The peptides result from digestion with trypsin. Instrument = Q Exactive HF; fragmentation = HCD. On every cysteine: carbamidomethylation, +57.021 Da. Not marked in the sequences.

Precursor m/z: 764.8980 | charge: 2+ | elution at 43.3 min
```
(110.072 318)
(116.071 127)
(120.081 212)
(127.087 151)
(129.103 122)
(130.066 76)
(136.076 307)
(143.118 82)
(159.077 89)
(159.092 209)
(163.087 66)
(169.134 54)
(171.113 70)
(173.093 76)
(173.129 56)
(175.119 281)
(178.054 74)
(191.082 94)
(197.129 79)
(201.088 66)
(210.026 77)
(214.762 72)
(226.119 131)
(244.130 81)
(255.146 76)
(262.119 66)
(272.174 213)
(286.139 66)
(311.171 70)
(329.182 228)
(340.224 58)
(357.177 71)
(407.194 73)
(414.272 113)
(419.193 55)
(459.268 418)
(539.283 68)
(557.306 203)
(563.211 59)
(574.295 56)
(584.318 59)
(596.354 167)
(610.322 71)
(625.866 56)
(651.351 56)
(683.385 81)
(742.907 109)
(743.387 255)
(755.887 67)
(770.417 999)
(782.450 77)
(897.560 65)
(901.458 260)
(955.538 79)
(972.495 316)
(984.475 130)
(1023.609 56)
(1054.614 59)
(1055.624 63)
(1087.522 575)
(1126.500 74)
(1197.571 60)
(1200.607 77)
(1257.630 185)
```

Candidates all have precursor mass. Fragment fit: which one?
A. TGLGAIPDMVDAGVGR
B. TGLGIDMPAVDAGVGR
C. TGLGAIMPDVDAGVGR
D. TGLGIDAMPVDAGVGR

Choice D, TGLGIDAMPVDAGVGR. Matches among the b and y ions: 7 for A, 9 for B, 7 for C and 11 for D.

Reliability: confident
Peak assignments: 770.417 -> y8, 1087.522 -> y11, 459.268 -> y5, 972.495 -> y10, 175.119 -> y1, 901.458 -> y9, 329.182 -> b4, 1257.630 -> y13, 159.077 -> b2, 143.118 -> int GL-CO, 197.129 -> int PV, 1200.607 -> y12, 610.322 -> b7-H2O, 357.177 -> int GIDA, 171.113 -> int GL, 311.171 -> b4-H2O, 539.283 -> b6-H2O, 755.887 -> parent-H2O^2, 286.139 -> int GID, 574.295 -> y6, 169.134 -> int PV-CO